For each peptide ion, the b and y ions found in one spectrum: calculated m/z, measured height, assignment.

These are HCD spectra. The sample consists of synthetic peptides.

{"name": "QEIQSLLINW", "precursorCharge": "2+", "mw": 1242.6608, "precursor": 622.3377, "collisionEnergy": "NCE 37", "mz_values": [205.097, 258.108, 319.140, 371.193, 499.251, 586.283, 699.367, 812.451], "intensity_values": [1000, 695, 792, 756, 122, 256, 366, 146], "ion": ["y1", "b2", "y2", "b3", "b4", "b5", "b6", "b7"]}

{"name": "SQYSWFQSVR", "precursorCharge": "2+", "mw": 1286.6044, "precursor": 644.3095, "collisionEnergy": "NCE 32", "mz_values": [175.119, 216.098, 274.187, 361.219, 379.161, 411.716, 466.193, 489.278, 536.764, 636.346, 822.426, 909.458, 1072.521], "intensity_values": [140, 1000, 50, 150, 170, 10, 50, 220, 20, 830, 730, 810, 990], "ion": ["y1", "b2", "y2", "y3", "b3", "y6++", "b4", "y4", "y8++", "y5", "y6", "y7", "y8"]}

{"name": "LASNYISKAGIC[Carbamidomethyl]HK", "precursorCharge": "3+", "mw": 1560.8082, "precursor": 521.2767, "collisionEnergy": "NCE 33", "mz_values": [147.113, 185.128, 284.172, 444.202, 450.740, 507.282, 549.267, 557.286, 588.813, 614.308, 645.835, 662.351, 685.345, 689.351, 724.869, 813.440, 900.472, 1013.556, 1176.619], "intensity_values": [140, 360, 130, 140, 120, 150, 60, 20, 240, 230, 160, 110, 350, 1000, 750, 130, 580, 220, 30], "ion": ["y1", "b2", "y2", "y3", "y8++", "y9++", "b5", "y4", "y10++", "y5", "y11++", "b6", "y6", "y12++", "y13++", "y7", "y8", "y9", "y10"]}

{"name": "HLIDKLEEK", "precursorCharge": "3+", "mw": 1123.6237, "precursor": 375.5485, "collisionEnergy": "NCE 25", "mz_values": [147.113, 240.134, 251.150, 259.645, 276.155, 304.182, 323.692, 360.724, 364.234, 381.206, 405.198, 425.245, 437.748, 479.261, 489.766, 494.290, 518.282, 607.356, 646.377, 720.440, 761.404, 849.483, 874.488], "intensity_values": [370, 120, 1000, 210, 410, 30, 260, 250, 340, 90, 430, 200, 360, 740, 170, 340, 800, 270, 120, 30, 270, 10, 50], "ion": ["y1", "b4++", "b2", "y4++", "y2", "b5++", "y5++", "b6++", "b3", "y6++", "y3", "b7++", "y7++", "b4", "b8++", "y8++", "y4", "b5", "y5", "b6", "y6", "b7", "y7"]}

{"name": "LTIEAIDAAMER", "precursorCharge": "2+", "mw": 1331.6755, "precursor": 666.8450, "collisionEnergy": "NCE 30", "mz_values": [175.119, 215.139, 304.162, 328.223, 435.202, 457.266, 506.239, 528.303, 559.779, 577.276, 692.303, 805.387, 876.424, 1005.467, 1118.551, 1219.599], "intensity_values": [220, 700, 50, 20, 120, 120, 160, 120, 60, 380, 800, 730, 1000, 930, 430, 110], "ion": ["y1", "b2", "y2", "b3", "y3", "b4", "y4", "b5", "y10++", "y5", "y6", "y7", "y8", "y9", "y10", "y11"]}